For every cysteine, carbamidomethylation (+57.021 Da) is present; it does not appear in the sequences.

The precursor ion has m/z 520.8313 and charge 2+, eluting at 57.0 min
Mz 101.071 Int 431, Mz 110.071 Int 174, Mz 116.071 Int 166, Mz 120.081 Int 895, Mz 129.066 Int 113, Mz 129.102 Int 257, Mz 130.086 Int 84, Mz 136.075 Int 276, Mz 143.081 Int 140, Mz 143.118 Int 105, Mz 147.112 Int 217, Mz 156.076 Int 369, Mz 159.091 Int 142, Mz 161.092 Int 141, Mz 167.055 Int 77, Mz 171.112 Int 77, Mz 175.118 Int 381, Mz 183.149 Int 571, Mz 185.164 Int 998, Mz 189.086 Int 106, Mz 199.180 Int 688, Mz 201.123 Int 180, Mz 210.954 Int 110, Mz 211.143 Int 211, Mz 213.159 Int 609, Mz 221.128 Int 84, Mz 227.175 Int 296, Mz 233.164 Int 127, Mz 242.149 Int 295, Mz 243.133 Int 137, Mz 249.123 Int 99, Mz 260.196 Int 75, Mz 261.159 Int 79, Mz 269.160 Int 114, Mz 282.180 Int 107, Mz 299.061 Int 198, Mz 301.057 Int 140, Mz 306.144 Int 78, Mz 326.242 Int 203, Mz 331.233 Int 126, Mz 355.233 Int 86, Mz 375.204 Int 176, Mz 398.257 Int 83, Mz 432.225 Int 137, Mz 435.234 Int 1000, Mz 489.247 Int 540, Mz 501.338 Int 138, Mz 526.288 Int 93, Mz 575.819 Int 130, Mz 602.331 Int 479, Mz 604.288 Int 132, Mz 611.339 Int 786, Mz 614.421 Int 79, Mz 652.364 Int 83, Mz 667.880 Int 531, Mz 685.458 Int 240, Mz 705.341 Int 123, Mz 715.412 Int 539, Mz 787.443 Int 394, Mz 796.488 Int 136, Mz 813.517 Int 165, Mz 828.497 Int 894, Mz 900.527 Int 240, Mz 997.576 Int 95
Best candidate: VIILIGGPMK
How sure: 0.99
Lower-ranked matches: none
Modifications: none
Chemical formula: C49H89N11O11S
Calculated monoisotopic mass: 1039.6464 Da
Bond coverage: 7 of 9
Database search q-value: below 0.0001
Marked peaks:
Mz 101.071 Int 431 ?, Mz 110.071 Int 174 ?, Mz 116.071 Int 166 ?, Mz 120.081 Int 895 ?, Mz 129.066 Int 113 ?, Mz 129.102 Int 257 y(1)-18, Mz 130.086 Int 84 y(1)-17, Mz 136.075 Int 276 ?, Mz 143.081 Int 140 ?, Mz 143.118 Int 105 ?, Mz 147.112 Int 217 y(1), Mz 156.076 Int 369 ?, Mz 159.091 Int 142 ?, Mz 161.092 Int 141 ?, Mz 167.055 Int 77 ?, Mz 171.112 Int 77 ?, Mz 175.118 Int 381 ?, Mz 183.149 Int 571 ?, Mz 185.164 Int 998 a(2), Mz 189.086 Int 106 ?, Mz 199.180 Int 688 ?, Mz 201.123 Int 180 ?, Mz 210.954 Int 110 ?, Mz 211.143 Int 211 ?, Mz 213.159 Int 609 b(2), Mz 221.128 Int 84 ?, Mz 227.175 Int 296 ?, Mz 233.164 Int 127 ?, Mz 242.149 Int 295 ?, Mz 243.133 Int 137 ?, Mz 249.123 Int 99 ?, Mz 260.196 Int 75 ?, Mz 261.159 Int 79 ?, Mz 269.160 Int 114 ?, Mz 282.180 Int 107 ?, Mz 299.061 Int 198 ?, Mz 301.057 Int 140 ?, Mz 306.144 Int 78 ?, Mz 326.242 Int 203 b(3), Mz 331.233 Int 126 ?, Mz 355.233 Int 86 ?, Mz 375.204 Int 176 y(3), Mz 398.257 Int 83 ?, Mz 432.225 Int 137 y(4), Mz 435.234 Int 1000 ?, Mz 489.247 Int 540 y(5), Mz 501.338 Int 138 ?, Mz 526.288 Int 93 ?, Mz 575.819 Int 130 ?, Mz 602.331 Int 479 y(6), Mz 604.288 Int 132 ?, Mz 611.339 Int 786 ?, Mz 614.421 Int 79 ?, Mz 652.364 Int 83 ?, Mz 667.880 Int 531 ?, Mz 685.458 Int 240 ?, Mz 705.341 Int 123 ?, Mz 715.412 Int 539 y(7), Mz 787.443 Int 394 ?, Mz 796.488 Int 136 ?, Mz 813.517 Int 165 ?, Mz 828.497 Int 894 y(8), Mz 900.527 Int 240 ?, Mz 997.576 Int 95 ?

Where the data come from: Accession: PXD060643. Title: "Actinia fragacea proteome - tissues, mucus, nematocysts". Organism: Actinia fragacea. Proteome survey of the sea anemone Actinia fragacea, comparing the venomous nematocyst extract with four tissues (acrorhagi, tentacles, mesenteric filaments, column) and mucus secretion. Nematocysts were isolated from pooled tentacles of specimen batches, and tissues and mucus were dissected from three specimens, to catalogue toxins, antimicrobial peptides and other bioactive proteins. Recorded for this sample: material: nematocysts; extract: SDT buffer protein extract, trypsin digest. Digest: trypsin. Spectra were acquired on Q Exactive HF.